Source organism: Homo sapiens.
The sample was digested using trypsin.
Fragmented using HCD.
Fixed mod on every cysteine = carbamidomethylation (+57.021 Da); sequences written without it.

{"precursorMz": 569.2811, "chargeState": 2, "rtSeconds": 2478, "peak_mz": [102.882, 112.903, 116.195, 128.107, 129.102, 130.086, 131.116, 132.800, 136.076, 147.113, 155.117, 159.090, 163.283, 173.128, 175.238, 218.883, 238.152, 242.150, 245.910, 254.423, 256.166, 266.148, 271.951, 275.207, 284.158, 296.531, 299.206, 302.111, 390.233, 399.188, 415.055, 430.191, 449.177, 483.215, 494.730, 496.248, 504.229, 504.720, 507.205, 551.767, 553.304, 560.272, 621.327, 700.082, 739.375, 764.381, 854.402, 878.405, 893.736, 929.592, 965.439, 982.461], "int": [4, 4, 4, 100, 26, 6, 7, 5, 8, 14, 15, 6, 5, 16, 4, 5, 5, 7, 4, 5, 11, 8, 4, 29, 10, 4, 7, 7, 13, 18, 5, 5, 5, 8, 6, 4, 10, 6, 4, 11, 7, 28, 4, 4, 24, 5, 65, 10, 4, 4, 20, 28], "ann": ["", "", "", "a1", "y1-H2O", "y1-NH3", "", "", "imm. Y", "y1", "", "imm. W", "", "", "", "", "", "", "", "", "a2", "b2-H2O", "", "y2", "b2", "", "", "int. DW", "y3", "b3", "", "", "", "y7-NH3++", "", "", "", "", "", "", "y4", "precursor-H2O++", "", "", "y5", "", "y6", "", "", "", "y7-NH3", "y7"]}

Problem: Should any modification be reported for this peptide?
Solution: Yes. To be listed: acetylation on the N-terminus.

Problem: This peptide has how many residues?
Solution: Residues: 8.

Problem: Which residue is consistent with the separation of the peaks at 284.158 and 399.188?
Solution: The match is aspartate (D): gap 115.030, residue mass 115.027.

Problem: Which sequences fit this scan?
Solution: (+42.01)-IQDWYDKK
Match confidence: near certain

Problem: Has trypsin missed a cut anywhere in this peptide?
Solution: It contains 1, located after K7.

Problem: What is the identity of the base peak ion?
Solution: At m/z 128.107 the ion is a1, which denotes the first residue (I), charge 1+, minus CO.

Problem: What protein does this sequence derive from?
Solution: Keratin, type I cytoskeletal 9 (KRT9, P35527), residues 185 to 192.